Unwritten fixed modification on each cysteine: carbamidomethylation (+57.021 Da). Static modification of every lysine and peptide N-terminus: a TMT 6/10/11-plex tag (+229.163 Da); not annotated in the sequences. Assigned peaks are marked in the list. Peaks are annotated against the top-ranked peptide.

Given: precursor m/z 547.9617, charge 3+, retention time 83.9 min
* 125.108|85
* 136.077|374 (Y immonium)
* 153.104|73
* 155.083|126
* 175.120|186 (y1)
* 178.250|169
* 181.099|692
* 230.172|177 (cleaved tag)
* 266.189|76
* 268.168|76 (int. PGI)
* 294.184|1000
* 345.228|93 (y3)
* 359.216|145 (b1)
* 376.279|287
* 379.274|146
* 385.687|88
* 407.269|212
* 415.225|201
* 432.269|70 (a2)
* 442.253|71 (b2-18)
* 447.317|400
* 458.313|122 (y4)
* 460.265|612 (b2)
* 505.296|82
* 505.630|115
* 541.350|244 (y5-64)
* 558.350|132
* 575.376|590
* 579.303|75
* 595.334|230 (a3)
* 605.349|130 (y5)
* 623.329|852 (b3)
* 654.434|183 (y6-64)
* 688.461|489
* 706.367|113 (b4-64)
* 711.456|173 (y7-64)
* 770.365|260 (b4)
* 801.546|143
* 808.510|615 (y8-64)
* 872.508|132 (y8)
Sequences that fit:
1. ETYM[+15.9949]PGIM[+15.9949]LAVR: 99%
Mods: oxidation on M4 and oxidation on M8; Chemical formula: C69[13C]4H121N16[15N]O21S2; Cleavages seen: 8 of 11; Source protein: 4-hydroxy-tetrahydrodipicolinate reductase (dapB, B8FQZ3); Position in protein: 239-250; Residues the ladder does not order: P5-I7, A10-V11

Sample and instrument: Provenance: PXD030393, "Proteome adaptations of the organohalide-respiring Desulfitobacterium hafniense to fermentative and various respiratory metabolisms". This one is from Desulfitobacterium hafniense DCB-2. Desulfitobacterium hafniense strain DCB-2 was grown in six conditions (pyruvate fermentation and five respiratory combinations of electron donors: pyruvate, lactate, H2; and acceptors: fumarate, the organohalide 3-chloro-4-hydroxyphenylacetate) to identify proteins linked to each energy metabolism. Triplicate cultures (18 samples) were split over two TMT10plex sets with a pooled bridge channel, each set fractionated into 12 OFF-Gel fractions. Experimental condition: strain: DCB-2; material: cells; extract: OFF-Gel peptide fraction; fraction: 08. Protein digestion was performed with trypsin. Acquisition details: instrument Orbitrap Fusion Lumos, fragmentation HCD.